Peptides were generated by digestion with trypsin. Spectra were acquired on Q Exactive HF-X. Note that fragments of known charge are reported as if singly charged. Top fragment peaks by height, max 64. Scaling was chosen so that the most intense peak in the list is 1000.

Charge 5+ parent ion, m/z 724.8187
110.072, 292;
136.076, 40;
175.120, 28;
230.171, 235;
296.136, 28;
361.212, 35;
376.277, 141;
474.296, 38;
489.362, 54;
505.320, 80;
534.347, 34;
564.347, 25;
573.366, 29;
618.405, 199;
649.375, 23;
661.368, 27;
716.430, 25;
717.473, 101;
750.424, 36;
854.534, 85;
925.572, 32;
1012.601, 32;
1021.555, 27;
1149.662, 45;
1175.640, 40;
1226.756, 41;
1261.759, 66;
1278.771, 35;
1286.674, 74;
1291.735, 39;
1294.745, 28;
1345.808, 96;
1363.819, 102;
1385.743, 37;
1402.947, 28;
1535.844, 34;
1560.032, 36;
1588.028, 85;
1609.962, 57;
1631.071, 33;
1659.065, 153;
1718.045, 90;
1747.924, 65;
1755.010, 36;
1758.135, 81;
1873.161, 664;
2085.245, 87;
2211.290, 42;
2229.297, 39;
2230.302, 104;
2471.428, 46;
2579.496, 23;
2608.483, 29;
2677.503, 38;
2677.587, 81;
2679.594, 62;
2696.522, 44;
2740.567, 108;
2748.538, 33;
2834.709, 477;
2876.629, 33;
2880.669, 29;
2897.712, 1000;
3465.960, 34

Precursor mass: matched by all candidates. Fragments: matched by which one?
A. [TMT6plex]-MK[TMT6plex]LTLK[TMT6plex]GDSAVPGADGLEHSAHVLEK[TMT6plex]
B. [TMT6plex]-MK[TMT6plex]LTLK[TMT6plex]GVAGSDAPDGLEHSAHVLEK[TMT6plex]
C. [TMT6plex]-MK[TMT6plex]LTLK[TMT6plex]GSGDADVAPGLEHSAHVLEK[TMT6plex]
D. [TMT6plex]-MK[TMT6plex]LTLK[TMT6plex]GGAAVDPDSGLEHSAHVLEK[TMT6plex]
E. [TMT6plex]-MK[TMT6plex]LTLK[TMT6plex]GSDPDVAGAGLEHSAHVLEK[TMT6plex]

Answer: D

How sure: 99%
Peak annotations: y(1) = 376.28 | y(2) = 505.32 | y(3) = 618.41 | y(4) = 717.47 | y(5) = 854.53 | y(6) = 925.57 | y(7) = 1012.60 | y(8) = 1149.66 | y(12) = 1535.84 | y(14) = 1747.92 | b(1) = 361.21 | b(6) = 1402.95 | b(9) = 1588.03 | b(10) = 1659.07 | b(11) = 1758.14 | b(12) = 1873.16 | b(14) = 2085.25 | b(16) = 2229.30 | b(18) = 2471.43 | b(19) = 2608.48 | b(16)-H2O = 2211.29 | b(20)-H2O = 2677.50 | b(21)-H2O = 2748.54 | a(9) = 1560.03 | a(10) = 1631.07 | HSA internal = 296.14 | imm H = 110.07 | whole tag = 230.17